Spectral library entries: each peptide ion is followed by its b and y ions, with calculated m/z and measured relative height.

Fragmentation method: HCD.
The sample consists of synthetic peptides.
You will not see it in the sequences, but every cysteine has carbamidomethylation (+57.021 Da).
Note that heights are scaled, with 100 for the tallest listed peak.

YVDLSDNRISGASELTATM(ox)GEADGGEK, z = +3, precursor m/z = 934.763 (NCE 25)
263.139,26 = b2
378.166,37 = b3
390.198,31 = y4
491.250,5 = b4
505.225,16 = y5
505.708,18 = y10++
541.227,8 = y11++
576.262,21 = y6
578.282,7 = b5
591.751,27 = y12++
646.318,18 = b12++
648.293,19 = y13++
689.833,7 = b13++
754.355,53 = b14++
756.330,5 = y15++
762.326,79 = y8
810.897,31 = b15++
861.421,41 = b16++
896.939,7 = b17++
909.362,44 = y9
947.463,19 = b18++
1010.410,100 = y10
1055.490,6 = y21++
1076.537,21 = b9
1081.447,71 = y11
1113.003,16 = y22++
1156.519,45 = y23++
1182.494,80 = y12
1207.045,5 = b23++
1213.061,17 = y24++
1270.574,87 = y25++
1291.628,23 = b12
1295.578,19 = y13
1507.702,28 = b14
1620.786,24 = b15
1721.834,15 = b16

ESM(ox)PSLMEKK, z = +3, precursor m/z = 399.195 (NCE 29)
147.113,45 = y1
217.082,36 = b2
268.149,8 = y4++
275.208,48 = y2
324.691,3 = y5++
364.117,3 = b3
368.207,3 = y6++
404.250,31 = y3
416.733,100 = y7++
490.251,11 = y8++
535.291,59 = y4
648.375,35 = y5
735.407,64 = y6
832.460,22 = y7

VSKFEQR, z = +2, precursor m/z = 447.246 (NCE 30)
175.119,25 = y1
187.108,8 = b2
290.148,1 = y4++
303.178,33 = y2
315.203,1 = b3
354.195,38 = y5++
397.711,64 = y6++
432.220,23 = y3
462.271,4 = b4
579.289,100 = y4
707.383,31 = y5
794.416,38 = y6

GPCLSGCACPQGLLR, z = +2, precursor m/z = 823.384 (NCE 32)
155.081,11 = b2
175.119,18 = y1
288.203,7 = y2
315.112,59 = b3
428.196,7 = b4
458.309,8 = y4
515.228,8 = b5
572.250,2 = b6
683.420,49 = y6
794.873,6 = y14++
843.451,24 = y7
914.488,24 = y8
1074.518,19 = y9
1131.540,57 = y10
1218.572,100 = y11
1331.656,25 = y12
1491.687,7 = y13

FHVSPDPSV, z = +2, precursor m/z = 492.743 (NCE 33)
118.086,23 = y1
205.118,15 = y2
284.648,2 = b5++
285.135,89 = b2
302.171,33 = y3
342.161,4 = b6++
384.203,59 = b3
390.687,4 = b7++
417.198,1 = y4
471.235,41 = b4
514.251,1 = y5
568.288,4 = b5
601.283,1 = y6
683.315,100 = b6
780.367,3 = b7

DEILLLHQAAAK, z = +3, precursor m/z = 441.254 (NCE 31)
147.113,31 = y1
218.150,15 = y2
245.077,100 = b2
289.187,7 = y3
313.174,55 = y6++
358.161,9 = b3
360.224,21 = y4
369.716,50 = y7++
426.259,37 = y8++
482.801,47 = y9++
488.283,39 = y5
539.343,10 = y10++
625.342,82 = y6
738.426,57 = y7
834.472,3 = b7
851.510,33 = y8
964.594,7 = y9

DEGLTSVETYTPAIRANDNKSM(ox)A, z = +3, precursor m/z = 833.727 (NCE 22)
245.077,9 = b2
302.098,43 = b3
324.122,3 = y3
415.182,24 = b4
516.230,18 = b5
566.260,3 = y5
603.262,6 = b6
652.325,23 = y12++
702.330,8 = b7
702.849,22 = y13++
784.380,25 = y14++
831.373,6 = b8
834.904,45 = y15++
899.425,100 = y16++
932.421,2 = b9
948.960,44 = y17++
992.476,69 = y18++
1043.000,97 = y19++
1099.542,3 = y20++
1128.052,10 = y21++
1303.642,2 = y12

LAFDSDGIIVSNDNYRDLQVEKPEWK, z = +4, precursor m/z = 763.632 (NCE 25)
147.113,6 = y1
185.128,100 = b2
332.197,12 = b3
333.192,22 = y2
344.195,2 = y5++
447.224,14 = b4
458.250,3 = y7++
534.256,5 = b5
559.287,14 = y4
578.822,5 = y9++
645.318,3 = y15+++
649.283,6 = b6
674.329,20 = y16+++
687.382,7 = y5
706.304,12 = b7
707.352,35 = y17+++
714.386,4 = y11++
745.046,48 = y18+++
782.741,7 = y19+++
801.748,17 = y20+++
816.425,7 = y6
819.388,14 = b8
840.091,16 = y21+++
852.939,7 = y13++
869.101,34 = y22+++
890.929,6 = b16++
907.444,39 = y23+++
910.452,8 = y14++
915.493,6 = y7
932.472,8 = b9
956.466,65 = y24+++
967.474,18 = y15++
980.145,20 = y25+++
1010.990,65 = y16++
1043.552,4 = y8
1060.524,61 = y17++
1117.066,54 = y18++
1118.548,14 = b20++
1173.608,6 = y19++
1202.119,9 = y20++
1259.632,4 = y21++
1303.148,4 = y22++
1360.662,4 = y23++

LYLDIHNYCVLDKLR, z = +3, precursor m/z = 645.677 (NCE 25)
175.119,3 = y1
208.653,3 = y3++
277.155,30 = b2
390.239,4 = b3
416.298,4 = y3
505.266,4 = b4
531.325,3 = y4
590.811,2 = y9++
596.776,2 = b9++
644.409,7 = y5
659.340,22 = y10++
715.882,22 = y11++
743.477,3 = y6
773.396,46 = y12++
829.938,100 = y13++
903.508,3 = y7
911.469,26 = y14++
1180.614,5 = y9

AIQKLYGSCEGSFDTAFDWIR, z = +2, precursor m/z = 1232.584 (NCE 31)
175.119,29 = y1
185.128,24 = b2
313.187,53 = b3
441.282,15 = b4
474.282,79 = y3
554.366,67 = b5
589.309,14 = y4
717.429,32 = b6
736.378,20 = y5
774.451,11 = b7
807.415,15 = y6
908.462,63 = y7
1023.489,13 = y8
1076.494,36 = y18++
1140.523,12 = y19++
1150.556,11 = b10
1170.558,21 = y9
1314.611,54 = y11
1443.654,24 = y12
1603.685,24 = y13
1690.717,24 = y14
1747.738,100 = y15
1910.801,74 = y16

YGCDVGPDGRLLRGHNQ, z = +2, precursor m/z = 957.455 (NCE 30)
147.076,2 = y1
455.200,6 = y4
496.150,9 = b4
525.799,61 = y9++
595.218,4 = b5
652.240,3 = b6
660.350,10 = y12++
709.884,100 = y13++
730.359,3 = b13++
758.870,5 = b14++
767.398,4 = y14++
827.399,8 = b15++
837.469,4 = y7
847.413,5 = y15++
864.319,13 = b8
875.924,8 = y16++
884.421,13 = b16++
1050.592,25 = y9

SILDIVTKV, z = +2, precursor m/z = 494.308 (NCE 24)
118.086,4 = y1
201.123,50 = b2
246.181,6 = y2
280.194,1 = y5++
314.207,9 = b3
347.229,8 = y3
394.250,10 = y7++
429.234,9 = b4
435.768,6 = b8++
446.297,12 = y4
450.792,2 = y8++
542.318,8 = b5
559.381,10 = y5
641.387,4 = b6
674.408,31 = y6
742.435,5 = b7
787.492,100 = y7
870.529,3 = b8
900.576,1 = y8

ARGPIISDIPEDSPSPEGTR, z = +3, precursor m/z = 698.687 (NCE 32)
175.119,2 = y1
228.146,1 = b2
248.156,1 = b5++
276.167,1 = y2
280.145,3 = y5++
285.167,1 = b3
304.698,3 = b6++
323.661,1 = y6++
333.188,6 = y3
348.214,1 = b7++
372.188,4 = y7++
405.727,4 = b8++
415.704,1 = y8++
462.231,1 = y4
495.304,10 = b5
510.795,1 = b10++
559.283,12 = y5
586.265,27 = y11++
608.388,6 = b6
642.807,1 = y12++
646.315,6 = y6
695.420,2 = b7
743.368,38 = y7
800.378,1 = y15++
810.447,100 = b8
830.400,23 = y8
923.531,33 = b9
945.427,19 = y9
1074.470,11 = y10
1149.626,1 = b11
1171.523,30 = y11
1264.653,3 = b12
1284.607,1 = y12
1351.685,2 = b13
1399.634,1 = y13